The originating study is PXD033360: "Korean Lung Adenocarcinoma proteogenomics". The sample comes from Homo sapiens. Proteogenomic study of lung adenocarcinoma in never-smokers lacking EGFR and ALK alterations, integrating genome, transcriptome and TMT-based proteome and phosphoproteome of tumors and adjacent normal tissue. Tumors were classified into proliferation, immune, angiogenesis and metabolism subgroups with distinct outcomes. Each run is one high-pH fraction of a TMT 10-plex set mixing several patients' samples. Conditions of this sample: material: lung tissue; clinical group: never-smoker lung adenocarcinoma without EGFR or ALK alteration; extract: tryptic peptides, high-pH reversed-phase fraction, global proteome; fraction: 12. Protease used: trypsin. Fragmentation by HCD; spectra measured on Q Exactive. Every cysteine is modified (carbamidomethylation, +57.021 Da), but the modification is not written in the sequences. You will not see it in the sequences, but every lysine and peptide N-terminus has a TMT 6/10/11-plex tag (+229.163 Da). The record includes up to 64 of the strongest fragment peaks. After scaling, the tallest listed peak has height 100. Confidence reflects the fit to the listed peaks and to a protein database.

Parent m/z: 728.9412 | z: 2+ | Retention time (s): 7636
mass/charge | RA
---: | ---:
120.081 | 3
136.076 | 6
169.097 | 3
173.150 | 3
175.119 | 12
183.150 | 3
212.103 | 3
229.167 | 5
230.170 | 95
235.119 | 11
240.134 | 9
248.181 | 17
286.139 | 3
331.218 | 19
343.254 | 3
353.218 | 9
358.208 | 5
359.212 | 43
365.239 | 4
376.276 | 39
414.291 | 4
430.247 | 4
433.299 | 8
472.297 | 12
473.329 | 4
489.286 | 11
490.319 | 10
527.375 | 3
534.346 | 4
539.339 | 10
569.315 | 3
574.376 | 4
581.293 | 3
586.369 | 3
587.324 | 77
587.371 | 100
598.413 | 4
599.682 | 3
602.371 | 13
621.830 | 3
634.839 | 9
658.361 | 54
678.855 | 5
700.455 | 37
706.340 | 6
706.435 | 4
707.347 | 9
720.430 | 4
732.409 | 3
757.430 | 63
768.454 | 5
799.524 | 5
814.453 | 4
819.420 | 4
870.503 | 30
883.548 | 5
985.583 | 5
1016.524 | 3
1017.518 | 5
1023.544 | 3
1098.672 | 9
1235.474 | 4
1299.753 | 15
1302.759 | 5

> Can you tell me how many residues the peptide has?
The peptide has 9 residues.

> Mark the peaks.
y1 +K = 376.276, y2 +N = 490.319, y3 +P = 587.371, y4 +L = 700.455, y5 +V = 799.524, y7 +DA = 985.583, y8 +I = 1098.672, b1 +E = 359.212, b2 +I = 472.297, b3 +D = 587.324, b4 +A = 658.361, b5 +V = 757.430, b3-H2O = 569.315, a1 = 331.218, p-NH3++ = 720.430, int(PN) = 212.103, int(DAV) = 286.139, intact tag = 230.170

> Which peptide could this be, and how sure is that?
EIDAVLPNK, very strong